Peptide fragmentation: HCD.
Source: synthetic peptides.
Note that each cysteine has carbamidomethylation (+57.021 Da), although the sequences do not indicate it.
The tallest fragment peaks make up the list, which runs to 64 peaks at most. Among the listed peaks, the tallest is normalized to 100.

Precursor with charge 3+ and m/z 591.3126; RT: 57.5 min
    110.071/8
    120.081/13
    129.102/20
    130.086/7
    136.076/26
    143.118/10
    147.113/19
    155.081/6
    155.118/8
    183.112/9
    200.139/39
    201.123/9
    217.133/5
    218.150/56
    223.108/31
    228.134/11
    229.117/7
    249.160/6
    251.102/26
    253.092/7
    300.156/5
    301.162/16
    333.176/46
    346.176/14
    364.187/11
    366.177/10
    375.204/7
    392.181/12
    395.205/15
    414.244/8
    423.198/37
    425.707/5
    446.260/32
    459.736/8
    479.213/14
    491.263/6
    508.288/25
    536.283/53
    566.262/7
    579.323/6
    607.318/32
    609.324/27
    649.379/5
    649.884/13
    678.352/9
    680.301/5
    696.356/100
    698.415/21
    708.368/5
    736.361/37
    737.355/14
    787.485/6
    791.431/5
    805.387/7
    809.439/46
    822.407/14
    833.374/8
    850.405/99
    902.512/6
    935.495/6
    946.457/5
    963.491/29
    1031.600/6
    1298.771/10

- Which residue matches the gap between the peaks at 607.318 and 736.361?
  Difference 129.043, in line with glutamate (E) (residue mass 129.043).

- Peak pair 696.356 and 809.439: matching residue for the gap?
  The observed gap, 113.083, agrees with the residue mass of leucine or isoleucine (L/I), 113.084.

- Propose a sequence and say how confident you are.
  GLDHIAENILSYLDAK (prob. 99%)

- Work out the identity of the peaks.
  110.071 -> Imm-H; 129.102 -> y1-H2O; 130.086 -> y1-NH3; 136.076 -> Imm-Y; 143.118 -> a2; 147.113 -> y1; 200.139 -> y2-H2O; 201.123 -> y2-NH3; 218.150 -> y2; 223.108 -> int SY-CO; 228.134 -> int NI; 229.117 -> int LD; 251.102 -> int SY; 253.092 -> int DH; 300.156 -> int LDA; 333.176 -> y3; 346.176 -> int LSY-H2O; 364.187 -> int LSY; 366.177 -> int LDH; 392.181 -> int YLD; 395.205 -> a4; 423.198 -> b4; 425.707 -> b8²⁺; 446.260 -> y4; 479.213 -> int SYLD; 508.288 -> a5; 536.283 -> b5; 579.323 -> a6; 607.318 -> b6; 609.324 -> y5; 678.352 -> y6-H2O; 696.356 -> y6; 708.368 -> a7; 736.361 -> b7; 791.431 -> y7-H2O; 809.439 -> y7; 822.407 -> a8; 833.374 -> b8-NH3; 850.405 -> b8; 935.495 -> a9; 946.457 -> b9-NH3; 963.491 -> b9